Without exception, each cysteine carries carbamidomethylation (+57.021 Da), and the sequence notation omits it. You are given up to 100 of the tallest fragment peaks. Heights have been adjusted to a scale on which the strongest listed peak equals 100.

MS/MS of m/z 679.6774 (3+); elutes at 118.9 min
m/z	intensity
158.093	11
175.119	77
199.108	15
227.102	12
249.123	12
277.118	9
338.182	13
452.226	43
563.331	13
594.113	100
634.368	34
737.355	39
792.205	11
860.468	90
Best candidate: FEAGATLDQLMPEAFAAVR
Estimated confidence: 90%
Mods: none
Elemental formula: C91H141N23O28S
Calculated monoisotopic mass: 2036.0037 Da
Mass error: +3.3 ppm
Matched intensity: 57%
Backbone bonds with an ion: 5 of 18
Order not fixed by the main ion series: F1-E2, A3-M11, P12-E13, F15-V18
Peak assignments: 158.093 -> y1-NH3; 175.119 -> y1; 199.108 -> int. PE-CO; 227.102 -> int. PE; 249.123 -> a2; 277.118 -> b2; 563.331 -> y5; 634.368 -> y6; 860.468 -> y8

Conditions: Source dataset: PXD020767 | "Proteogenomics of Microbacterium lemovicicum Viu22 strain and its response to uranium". The sample originates from Microbacterium sp. LEw-1055. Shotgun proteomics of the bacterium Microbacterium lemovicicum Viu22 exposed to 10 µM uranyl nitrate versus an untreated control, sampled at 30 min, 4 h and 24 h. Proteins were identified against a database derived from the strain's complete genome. Sample conditions: strain: Viu22. The sample was digested using trypsin. Note that the instrument was Q Exactive HF.